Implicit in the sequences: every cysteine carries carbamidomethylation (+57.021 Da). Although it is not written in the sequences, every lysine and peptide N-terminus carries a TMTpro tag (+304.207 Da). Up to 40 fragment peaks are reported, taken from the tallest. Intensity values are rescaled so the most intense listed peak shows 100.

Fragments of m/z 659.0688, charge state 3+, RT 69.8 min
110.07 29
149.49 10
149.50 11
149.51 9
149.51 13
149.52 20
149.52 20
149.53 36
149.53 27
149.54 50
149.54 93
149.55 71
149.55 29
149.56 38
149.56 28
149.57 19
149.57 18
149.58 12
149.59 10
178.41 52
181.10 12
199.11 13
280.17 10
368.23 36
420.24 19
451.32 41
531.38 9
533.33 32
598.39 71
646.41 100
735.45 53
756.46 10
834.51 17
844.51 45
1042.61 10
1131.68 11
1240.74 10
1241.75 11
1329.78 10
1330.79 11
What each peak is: 451.32 = y1, 598.39 = y2, 735.45 = y3, 368.23 = y3 2+, 834.51 = y4, 1131.68 = y7, 1329.78 = y9, 420.24 = b1, 533.33 = b2, 646.41 = b3, 844.51 = b5, 1042.61 = b7, 1240.74 = b9, 181.10 = int PT-H2O, 199.11 = int PT, 110.07 = H immonium, 1241.75 = b9 13C, 1330.79 = y9 13C
Match: DILPTPTVVHFK
Certainty: near certain, 99%
Modified residues: only the fixed ones | Molecular formula: C81[13C]14H153N17[15N]4O23 | Explained intensity: 47% | Cleavages seen: 9 of 11 | Measured neutral mass: 1974.185 Da | Residues the ladder does not order: P4-T5, P6-T7

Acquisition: Sampled organism(s): Homo sapiens. For digestion, trypsin was used. Run on Orbitrap Fusion Lumos, fragmented with HCD.